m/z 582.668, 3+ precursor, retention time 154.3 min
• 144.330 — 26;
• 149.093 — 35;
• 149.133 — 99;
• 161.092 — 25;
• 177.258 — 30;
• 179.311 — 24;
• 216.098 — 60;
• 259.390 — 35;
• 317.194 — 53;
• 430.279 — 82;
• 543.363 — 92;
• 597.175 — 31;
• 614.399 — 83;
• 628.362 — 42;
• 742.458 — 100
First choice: TNVTLVFSAAQALLAAR, probability 90%
Mods: none
Intensity explained: 63%
Backbone bonds with an ion: 7 of 16
Source protein: Probable transaldolase (tal, C0DBD3)
Organism: [Clostridium] asparagiforme
What each peak is: {"b2": 216.098, "y3": 317.194, "y4": 430.279, "y5": 543.363, "y6": 614.399, "b6": 628.362, "y7": 742.458}

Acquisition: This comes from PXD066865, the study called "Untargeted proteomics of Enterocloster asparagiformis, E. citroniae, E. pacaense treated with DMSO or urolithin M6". Digestion was done with trypsin. Which instrument? Orbitrap Fusion.